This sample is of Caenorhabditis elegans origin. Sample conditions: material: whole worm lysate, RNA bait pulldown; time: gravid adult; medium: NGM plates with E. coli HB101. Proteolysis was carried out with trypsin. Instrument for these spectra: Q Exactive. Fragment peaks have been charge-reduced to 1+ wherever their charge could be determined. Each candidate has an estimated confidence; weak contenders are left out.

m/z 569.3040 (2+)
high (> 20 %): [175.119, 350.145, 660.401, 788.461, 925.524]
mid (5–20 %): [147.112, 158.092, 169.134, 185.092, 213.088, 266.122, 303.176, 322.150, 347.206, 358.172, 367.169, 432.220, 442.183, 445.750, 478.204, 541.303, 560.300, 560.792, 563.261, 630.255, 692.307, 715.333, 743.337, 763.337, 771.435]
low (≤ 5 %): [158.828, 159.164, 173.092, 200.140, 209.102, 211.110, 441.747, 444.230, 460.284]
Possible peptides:
#1 [Delta:H(2)C(2)]-DAHQSLLATR [good]
Mods: an acetaldehyde adduct on the N-terminus
Theoretical neutral mass: 1136.5938 Da
Share of listed intensity explained: 74%
Bonds covered: 6 of 9
Measured neutral mass: 1136.593 Da
Fragment ions: 158.092 y1-NH3; 173.092 internal AT; 175.119 y1; 185.092 a2; 209.102 internal AH; 213.088 b2; 266.122 internal HQ; 322.150 a3; 347.206 y3; 350.145 b3; 460.284 y4; 478.204 b4; 560.300 precursor-H2O++; 560.792 precursor-NH3++; 660.401 y6; 771.435 y7-NH3; 788.461 y7; 925.524 y8